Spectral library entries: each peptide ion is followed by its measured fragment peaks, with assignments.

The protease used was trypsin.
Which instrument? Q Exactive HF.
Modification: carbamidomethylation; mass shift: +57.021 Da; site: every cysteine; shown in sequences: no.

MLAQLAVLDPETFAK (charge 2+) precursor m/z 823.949
1. 159.092  0.03
2. 172.115  0.05
3. 175.119  0.08
4. 183.148  0.04
5. 185.128  0.08 <LA internal>
6. 197.128  0.05
7. 199.181  0.04
8. 200.102  0.20 <AQ internal>
9. 214.154  0.05 <QL-CO internal>
10. 217.136  0.53 <a2>
11. 226.118  0.14
12. 227.102  0.05 <PE internal>
13. 229.118  0.04 <LD internal>
14. 242.150  0.09 <QL internal>
15. 245.131  0.34 <b2>
16. 284.195  0.04 <LAV internal>
17. 310.140  0.05 <PET-H2O internal>
18. 313.187  0.29 <LAQ internal>
19. 316.169  0.15 <b3>
20. 328.150  0.06 <PET internal>
21. 333.194  0.17
22. 339.201  0.06
23. 365.216  0.06 <y3>
24. 367.230  0.04
25. 384.228  0.05
26. 395.231  0.04
27. 427.198  0.05 <b4-NH3>
28. 444.226  0.13 <b4>
29. 447.230  0.08
30. 466.265  0.16 <y4>
31. 674.354  0.05 <y6-H2O>
32. 692.359  1.00 <y6>
33. 807.392  0.15 <y7>
34. 920.471  0.24 <y8>
35. 958.497  0.06
36. 1019.544  0.17 <y9>
37. 1090.581  0.39 <y10>
38. 1204.664  0.13
Certainty: good